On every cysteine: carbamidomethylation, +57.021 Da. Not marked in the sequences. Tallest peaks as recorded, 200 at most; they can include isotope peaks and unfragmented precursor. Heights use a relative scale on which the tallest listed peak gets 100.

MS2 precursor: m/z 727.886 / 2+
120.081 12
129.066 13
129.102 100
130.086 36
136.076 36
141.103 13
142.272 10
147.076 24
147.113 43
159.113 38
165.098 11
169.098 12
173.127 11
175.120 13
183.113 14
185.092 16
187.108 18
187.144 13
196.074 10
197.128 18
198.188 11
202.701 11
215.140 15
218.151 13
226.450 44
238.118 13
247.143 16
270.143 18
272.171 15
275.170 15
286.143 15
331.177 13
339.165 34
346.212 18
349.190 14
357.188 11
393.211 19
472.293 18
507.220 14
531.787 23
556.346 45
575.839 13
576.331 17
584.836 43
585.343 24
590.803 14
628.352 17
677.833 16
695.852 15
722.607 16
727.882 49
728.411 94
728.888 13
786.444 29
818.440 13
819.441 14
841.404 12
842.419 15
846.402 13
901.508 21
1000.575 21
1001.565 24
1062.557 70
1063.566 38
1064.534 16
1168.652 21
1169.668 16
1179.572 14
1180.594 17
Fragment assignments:
m/z 120.081: immonium F
m/z 129.102: y1-H2O
m/z 130.086: y1-NH3
m/z 136.076: immonium Y
m/z 147.113: y1
m/z 275.170: y2
m/z 346.212: y3
m/z 393.211: b3
m/z 507.220: internal-PFFD
m/z 531.787: y9++
m/z 556.346: y5
m/z 590.803: b10++
m/z 727.882: parent++
m/z 818.440: y7
m/z 1062.557: y9
m/z 1063.566: y9 M+1
m/z 1180.594: b10
Proposed sequence: KTYPFFDPIAQK
Chance of being right: 99%
Alternatives: -
Modifications: none; Elemental formula: C71H103N15O18; Intensity explained: 36%; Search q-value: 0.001; Measured neutral mass: 1453.757 Da

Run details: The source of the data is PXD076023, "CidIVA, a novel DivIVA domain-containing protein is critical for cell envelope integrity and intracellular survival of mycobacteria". Conditions of this sample: organism: Mycobacterium smegmatis; material: cell lysate immunoprecipitate; treatment: anti-FLAG pull-down; time: 12 h growth. The proteins were cleaved with trypsin. Fragmentation was carried out by HCD, with orbitrap as the instrument.